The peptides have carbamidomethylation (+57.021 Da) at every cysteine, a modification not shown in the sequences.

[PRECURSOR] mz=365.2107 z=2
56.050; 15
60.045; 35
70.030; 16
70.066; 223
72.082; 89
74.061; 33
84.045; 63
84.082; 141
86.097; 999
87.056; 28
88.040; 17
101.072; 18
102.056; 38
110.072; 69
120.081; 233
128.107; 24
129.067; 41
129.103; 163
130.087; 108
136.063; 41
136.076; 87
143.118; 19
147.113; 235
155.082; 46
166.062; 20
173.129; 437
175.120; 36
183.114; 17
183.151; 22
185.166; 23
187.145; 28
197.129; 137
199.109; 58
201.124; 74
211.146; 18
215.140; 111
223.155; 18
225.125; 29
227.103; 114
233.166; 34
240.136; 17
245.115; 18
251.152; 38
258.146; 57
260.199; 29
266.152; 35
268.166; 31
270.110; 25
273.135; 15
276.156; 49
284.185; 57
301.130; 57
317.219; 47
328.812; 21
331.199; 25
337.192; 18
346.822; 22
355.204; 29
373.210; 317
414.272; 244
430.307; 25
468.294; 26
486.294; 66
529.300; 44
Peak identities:
imm(L/I) 86.097
a2 173.129
y4 414.272
y1 147.113
imm(P) 70.066
y1-H2O 129.103
imm(K-NH3) 84.082
y1-NH3 130.087
b2 201.124
y3 317.219
int PG 155.082
y5 529.300
a1 60.045
int PGL 268.166
y2 260.199
int DPG 270.110
imm(D) 88.040
b2-H2O 183.114
Ranked matches:
#1 SIDPGLK | fairly high
Elemental formula: C32H56N8O11 | Calculated monoisotopic mass: 728.4069 Da | Mass error: -0.0 ppm | Intensity explained: 55% | Backbone bonds with an ion: 5 of 6 | Observed mass: 728.407 Da

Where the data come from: Taxon: Homo sapiens. Sample conditions: time: 1 h; method: label-free. Proteins were cut into peptides with trypsin. Method used for fragmentation: HCD.